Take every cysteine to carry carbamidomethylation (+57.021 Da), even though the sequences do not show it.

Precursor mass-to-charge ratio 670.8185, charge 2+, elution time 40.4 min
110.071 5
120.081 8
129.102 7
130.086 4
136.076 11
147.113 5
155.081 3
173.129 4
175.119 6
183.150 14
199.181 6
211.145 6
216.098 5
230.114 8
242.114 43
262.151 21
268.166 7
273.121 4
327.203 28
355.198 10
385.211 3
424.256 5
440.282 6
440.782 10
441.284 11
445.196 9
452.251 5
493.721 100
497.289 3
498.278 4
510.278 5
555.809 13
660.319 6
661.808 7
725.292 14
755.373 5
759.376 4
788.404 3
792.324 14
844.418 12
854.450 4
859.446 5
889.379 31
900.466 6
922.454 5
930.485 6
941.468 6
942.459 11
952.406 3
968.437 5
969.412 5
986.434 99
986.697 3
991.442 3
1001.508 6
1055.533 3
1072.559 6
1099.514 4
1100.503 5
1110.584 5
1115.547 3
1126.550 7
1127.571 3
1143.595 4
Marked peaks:
y1 175.119
y2 262.151
y7 792.324
y8 889.379
y8 2+ 445.196
y9 986.434
y9 2+ 493.721
y10 1099.514
b3 242.114
b4 355.198
b5 452.251
y9-NH3 969.412
a4 327.203
a5 424.256
precursor-H2O 2+ 661.808
GP internal 155.081
PL-CO internal 183.150
PL internal 211.145
GPL internal 268.166
Proposed peptide: SGPLPPGGWDDSR
Estimated confidence: near certain, 99%
Mods: none
Chemical formula: C58H85N17O20
Monoisotopic mass: 1339.6157 Da
Share of listed intensity explained: 61%
Bond coverage: 6 of 12
Protein: Acetyl-coenzyme A transporter 1 (Slc33a1, Q99J27)
Residues: 27-39
Species: Mus musculus
Residues whose order the peaks leave open: S1-P3, G7-D11

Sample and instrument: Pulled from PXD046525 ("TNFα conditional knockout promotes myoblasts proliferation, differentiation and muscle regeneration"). The sample was prepared from Mus musculus. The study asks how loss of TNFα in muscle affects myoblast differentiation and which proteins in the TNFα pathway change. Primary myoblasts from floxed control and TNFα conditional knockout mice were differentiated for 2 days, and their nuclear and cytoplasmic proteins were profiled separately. Conditions of this sample: material: primary myoblasts; genotype: floxed control (Tnf flox); time: 2 days differentiation; extract: cytoplasmic protein fraction. The enzyme used for digestion was trypsin. MS/MS on Orbitrap Exploris 480, fragmentation by HCD.